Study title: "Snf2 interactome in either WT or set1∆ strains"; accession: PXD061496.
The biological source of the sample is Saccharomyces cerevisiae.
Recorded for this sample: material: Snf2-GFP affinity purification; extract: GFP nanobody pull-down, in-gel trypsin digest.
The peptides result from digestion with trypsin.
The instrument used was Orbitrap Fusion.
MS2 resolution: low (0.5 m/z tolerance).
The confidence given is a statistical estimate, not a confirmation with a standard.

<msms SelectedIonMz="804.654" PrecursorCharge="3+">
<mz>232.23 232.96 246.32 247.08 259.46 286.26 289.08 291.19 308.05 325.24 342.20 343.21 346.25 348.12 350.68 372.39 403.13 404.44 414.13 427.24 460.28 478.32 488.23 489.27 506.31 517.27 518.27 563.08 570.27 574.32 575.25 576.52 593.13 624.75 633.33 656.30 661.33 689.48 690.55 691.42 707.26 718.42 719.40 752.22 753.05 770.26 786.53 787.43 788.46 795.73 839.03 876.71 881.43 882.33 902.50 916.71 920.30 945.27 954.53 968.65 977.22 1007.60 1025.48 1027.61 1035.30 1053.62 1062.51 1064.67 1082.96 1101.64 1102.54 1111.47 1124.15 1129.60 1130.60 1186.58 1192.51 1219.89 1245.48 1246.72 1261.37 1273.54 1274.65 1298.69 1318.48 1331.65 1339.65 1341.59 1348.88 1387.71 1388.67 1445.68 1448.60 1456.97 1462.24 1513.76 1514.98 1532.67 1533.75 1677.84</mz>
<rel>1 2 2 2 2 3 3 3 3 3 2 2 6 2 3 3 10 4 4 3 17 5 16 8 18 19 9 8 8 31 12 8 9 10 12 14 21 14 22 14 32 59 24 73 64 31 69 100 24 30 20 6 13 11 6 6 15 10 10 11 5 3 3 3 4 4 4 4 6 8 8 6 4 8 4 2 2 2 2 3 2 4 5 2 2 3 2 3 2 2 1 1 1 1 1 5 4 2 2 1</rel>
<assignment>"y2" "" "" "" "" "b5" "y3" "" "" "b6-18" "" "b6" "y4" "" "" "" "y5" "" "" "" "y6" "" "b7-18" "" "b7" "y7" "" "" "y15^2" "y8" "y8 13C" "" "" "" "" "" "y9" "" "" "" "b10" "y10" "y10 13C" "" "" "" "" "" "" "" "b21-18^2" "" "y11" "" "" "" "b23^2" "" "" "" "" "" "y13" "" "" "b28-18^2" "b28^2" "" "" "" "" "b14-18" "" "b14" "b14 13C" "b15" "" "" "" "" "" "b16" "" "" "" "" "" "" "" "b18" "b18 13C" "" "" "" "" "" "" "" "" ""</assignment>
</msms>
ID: GGGGGGYGSGGS(fo)SYGSGGGSYGSGGGGGGGR (40%) / GGGGGGYGSGGSS(fo)YGSGGGSYGSGGGGGGGR (25%) / GGGGGGYGS(fo)GGSSYGSGGGSYGSGGGGGGGR (15%) / GGGGGGYGSGGSSYGS(fo)GGGSYGSGGGGGGGR (10%)
Too few site-determining ions to place the modification firmly.
Protein: Keratin, type II cytoskeletal 1 (KRT1, P04264); Position in protein: 519-549; Species: Homo sapiens